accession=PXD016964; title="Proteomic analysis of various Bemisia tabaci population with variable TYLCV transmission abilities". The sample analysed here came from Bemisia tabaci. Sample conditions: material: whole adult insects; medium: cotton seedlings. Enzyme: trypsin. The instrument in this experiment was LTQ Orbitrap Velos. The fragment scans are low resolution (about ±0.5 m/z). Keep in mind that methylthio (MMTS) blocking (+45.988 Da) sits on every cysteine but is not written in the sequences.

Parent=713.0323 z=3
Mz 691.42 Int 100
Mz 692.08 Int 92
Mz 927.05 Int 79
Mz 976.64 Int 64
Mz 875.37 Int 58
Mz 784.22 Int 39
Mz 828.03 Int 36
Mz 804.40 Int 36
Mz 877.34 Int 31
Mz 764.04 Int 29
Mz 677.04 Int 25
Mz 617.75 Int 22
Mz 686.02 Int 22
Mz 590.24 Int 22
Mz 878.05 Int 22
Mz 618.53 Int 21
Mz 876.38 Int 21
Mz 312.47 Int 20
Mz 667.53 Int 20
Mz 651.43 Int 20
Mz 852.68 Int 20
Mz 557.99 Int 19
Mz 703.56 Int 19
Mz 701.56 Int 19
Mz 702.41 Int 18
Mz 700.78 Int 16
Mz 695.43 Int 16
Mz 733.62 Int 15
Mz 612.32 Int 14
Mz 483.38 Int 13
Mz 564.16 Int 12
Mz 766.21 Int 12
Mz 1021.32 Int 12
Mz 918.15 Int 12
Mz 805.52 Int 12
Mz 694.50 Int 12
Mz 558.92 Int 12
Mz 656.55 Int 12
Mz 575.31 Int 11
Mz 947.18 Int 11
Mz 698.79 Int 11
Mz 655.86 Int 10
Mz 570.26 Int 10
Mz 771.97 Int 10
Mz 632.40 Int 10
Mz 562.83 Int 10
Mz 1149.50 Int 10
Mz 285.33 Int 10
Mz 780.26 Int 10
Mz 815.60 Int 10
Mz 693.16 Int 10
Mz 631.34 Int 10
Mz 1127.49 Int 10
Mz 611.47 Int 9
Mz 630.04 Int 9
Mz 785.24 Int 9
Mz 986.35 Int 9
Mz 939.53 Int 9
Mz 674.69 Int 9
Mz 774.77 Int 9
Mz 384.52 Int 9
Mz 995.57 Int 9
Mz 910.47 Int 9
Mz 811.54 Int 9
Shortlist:
1) GQVVVKPM[Oxidation]MYIALTYDHR (possible)
2) GQVVVKPMM[Oxidation]YIALTYDHR (possible)
Protein: Dihydrolipoyllysine-residue succinyltransferase component of 2-oxoglutarate dehydrogenase complex, mitochondrial (BEMITA_LOCUS12529, A0A9P0AL54)
Species: Bemisia tabaci
Neutral mass: 2136.075 Da
What each peak is for the first candidate:
285.33	b3
483.38	b5
575.31	b10++
590.24	y4
611.47	b6
667.53	b12++
691.42	y5
764.04	y12++
774.77	b14++
804.40	y6
805.52	y6 13C
828.03	y13++
875.37	y7
876.38	y7 13C
877.34	y14++
927.05	y15++
976.64	y16++
1149.50	b10